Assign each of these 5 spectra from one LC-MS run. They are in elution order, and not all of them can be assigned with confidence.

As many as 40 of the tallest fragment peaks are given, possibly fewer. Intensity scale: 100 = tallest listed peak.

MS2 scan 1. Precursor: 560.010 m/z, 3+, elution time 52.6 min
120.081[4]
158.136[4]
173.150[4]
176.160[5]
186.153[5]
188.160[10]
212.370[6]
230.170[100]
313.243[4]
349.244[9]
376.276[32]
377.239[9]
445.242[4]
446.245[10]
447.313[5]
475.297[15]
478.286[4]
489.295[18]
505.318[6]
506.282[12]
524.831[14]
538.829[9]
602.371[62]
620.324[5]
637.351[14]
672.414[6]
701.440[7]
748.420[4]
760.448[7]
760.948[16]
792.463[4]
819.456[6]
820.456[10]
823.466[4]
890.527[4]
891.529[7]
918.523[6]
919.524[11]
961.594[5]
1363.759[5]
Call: [TMT6plex]-FENK[TMT6plex]VPEK[TMT6plex] 99%
Calculated mass: 1677.0070 Da
Source protein: Cytochrome c oxidase subunit 7A2, mitochondrial (Cox7a2, P48771)
Location: 24-31
Order not shown by the fragments: none
Peaks accounted for: {"120.081": "F immonium", "230.170": "whole tag", "349.244": "a1", "376.276": "y1", "377.239": "b1", "478.286": "a2", "489.295": "b4^2", "505.318": "y2", "506.282": "b2", "538.829": "b5^2", "602.371": "y3", "620.324": "b3", "701.440": "y4"}

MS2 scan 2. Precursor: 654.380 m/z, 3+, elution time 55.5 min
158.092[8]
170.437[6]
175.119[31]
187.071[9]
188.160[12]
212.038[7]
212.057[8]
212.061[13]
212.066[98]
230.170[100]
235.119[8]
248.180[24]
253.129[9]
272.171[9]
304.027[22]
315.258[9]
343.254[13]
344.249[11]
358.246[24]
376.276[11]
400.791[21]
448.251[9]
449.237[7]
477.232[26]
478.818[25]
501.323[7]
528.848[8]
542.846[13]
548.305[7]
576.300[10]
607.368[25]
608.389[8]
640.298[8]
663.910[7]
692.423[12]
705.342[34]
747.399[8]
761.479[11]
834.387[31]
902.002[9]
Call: [TMT6plex]-K[TMT6plex]QLQQELGEVSSR as its M+1 isotope 99%
Calculated mass: 1959.1155 Da
Source protein: Apolipoprotein A-V (Apoa5, Q8C7G5)
Location: 89-101
Order not shown by the fragments: K1-Q2, L3-Q4, V10-S12
Peaks accounted for: {"158.092": "y1-NH3", "175.119": "y1", "230.170": "whole tag", "358.246": "b2^2", "448.251": "y4", "478.818": "b4^2", "542.846": "b5^2", "607.368": "b6^2", "663.910": "b7^2", "692.423": "b8^2", "747.399": "y7"}

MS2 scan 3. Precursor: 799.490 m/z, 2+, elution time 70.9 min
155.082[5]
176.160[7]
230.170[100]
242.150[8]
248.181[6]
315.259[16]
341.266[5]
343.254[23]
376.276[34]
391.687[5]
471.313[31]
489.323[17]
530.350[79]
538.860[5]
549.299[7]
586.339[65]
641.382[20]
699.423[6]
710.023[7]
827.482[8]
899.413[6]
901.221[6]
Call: [TMT6plex]-LQN[Deamidated]LQLQPGK[TMT6plex] 99%
Calculated mass: 1596.9605 Da
Source protein: Sterol carrier protein 2 (Scp2, P32020)
Location: 535-544
Order not shown by the fragments: L6-Q7, P8-G9
Peaks accounted for: {"155.082": "int(PG)", "230.170": "whole tag", "242.150": "int(LQ)", "315.259": "a1", "343.254": "b1", "376.276": "y1", "471.313": "b2", "530.350": "y3", "586.339": "b3", "641.382": "y4-NH3", "699.423": "b4", "827.482": "b5"}

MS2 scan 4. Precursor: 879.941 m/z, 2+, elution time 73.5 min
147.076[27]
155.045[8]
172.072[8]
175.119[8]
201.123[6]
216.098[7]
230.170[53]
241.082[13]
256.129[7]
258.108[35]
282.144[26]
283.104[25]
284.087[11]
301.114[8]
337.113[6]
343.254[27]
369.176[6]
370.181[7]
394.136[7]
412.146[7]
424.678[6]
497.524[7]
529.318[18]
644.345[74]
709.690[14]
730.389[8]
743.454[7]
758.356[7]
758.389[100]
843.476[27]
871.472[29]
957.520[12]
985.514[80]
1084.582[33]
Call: [TMT6plex]-LGEDNINVVEGNEQ 99%
Calculated mass: 1757.8635 Da
Source protein: Serine protease 1 (PRSS1, P00760)
Location: 73-86
Order not shown by the fragments: G2-E3, V9-E13
Peaks accounted for: {"147.076": "y1", "172.072": "int(GN)", "230.170": "whole tag", "258.108": "y2-H2O", "283.104": "int(EGN-H2O)", "301.114": "int(EGN)", "343.254": "b1", "529.318": "b3", "644.345": "b4", "730.389": "a5", "758.389": "b5", "843.476": "a6", "871.472": "b6", "957.520": "a7", "985.514": "b7", "1084.582": "b8"}

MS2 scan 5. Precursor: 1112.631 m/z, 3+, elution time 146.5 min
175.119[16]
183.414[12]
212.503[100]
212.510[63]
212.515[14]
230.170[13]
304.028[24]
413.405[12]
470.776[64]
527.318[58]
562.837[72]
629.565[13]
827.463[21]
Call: [TMT6plex]-ASVGPWLLALFIFVVC[Carbamidomethyl]GSAIFQIIQ[Deamidated]SIR 25%; else [TMT6plex]-ASVGPWLLALFIFVVC[Carbamidomethyl]GSAIFQ[Deamidated]IIQSIR 25%; else [TMT6plex]-APK[TMT6plex]PDAGLPPHMSSRPPEPQK[TMT6plex]APSR 15%; else [TMT6plex]-ASVGPWLLALFIFVVC[Carbamidomethyl]GSAIFQIIQSIR as its M+1 isotope 10%; else something unlisted 25%
Peaks accounted for, assuming the first: {"175.119": "y1", "230.170": "whole tag", "827.463": "b6"}

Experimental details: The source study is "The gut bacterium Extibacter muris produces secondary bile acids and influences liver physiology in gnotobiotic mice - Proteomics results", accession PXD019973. Sample species: Mus musculus. Mice were colonized from birth with the minimal microbiota Oligo-MM with or without Extibacter muris and fed a low-fat or high-fat diet for eight weeks. Liver proteomes were measured by TMT-labelled untargeted proteomics to assess the effect of E. muris colonization. enzyme=trypsin. Measured on Q Exactive HF.